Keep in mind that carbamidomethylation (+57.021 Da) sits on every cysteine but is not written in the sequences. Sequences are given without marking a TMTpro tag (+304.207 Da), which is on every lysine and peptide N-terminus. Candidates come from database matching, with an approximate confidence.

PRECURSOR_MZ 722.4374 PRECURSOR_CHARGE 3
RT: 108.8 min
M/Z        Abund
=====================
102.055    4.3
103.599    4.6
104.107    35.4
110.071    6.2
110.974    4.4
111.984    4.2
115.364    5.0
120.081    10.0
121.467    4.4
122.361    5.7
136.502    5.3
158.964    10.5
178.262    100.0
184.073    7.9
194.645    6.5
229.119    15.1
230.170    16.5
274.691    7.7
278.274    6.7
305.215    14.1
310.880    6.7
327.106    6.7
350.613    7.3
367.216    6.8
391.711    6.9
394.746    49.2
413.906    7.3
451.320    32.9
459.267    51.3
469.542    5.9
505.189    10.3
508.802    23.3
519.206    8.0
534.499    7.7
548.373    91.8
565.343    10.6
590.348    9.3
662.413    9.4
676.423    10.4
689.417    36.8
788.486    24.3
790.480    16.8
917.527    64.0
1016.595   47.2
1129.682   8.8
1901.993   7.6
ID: VGEVVEVIFVGANPK - very high, 99%
Calculated mass: 2164.2753 Da | Mass error: +7.0 ppm | Bonds covered: 10 of 14 | From protein: Neutral ceramidase (Asah2, Q9JHE3) | Residues: 644-658 | Order taken from the database: V1-E3, F9-V10, G11-A12
Identified fragments: 451.320 is y1 | 548.373 is y2 | 274.691 is y2++ | 662.413 is y3 | 790.480 is y5 | 590.348 is b3 | 689.417 is b4 | 788.486 is b5 | 917.527 is b6 | 1016.595 is b7 | 1129.682 is b8 | 229.119 is int. EV | 102.055 is imm(E) | 120.081 is imm(F) | 305.215 is intact tag

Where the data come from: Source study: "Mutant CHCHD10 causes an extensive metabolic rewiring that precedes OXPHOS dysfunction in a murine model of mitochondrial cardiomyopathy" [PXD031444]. Taxon: Mus musculus. The digestion used trypsin. Instrument: Orbitrap Fusion Lumos, HCD.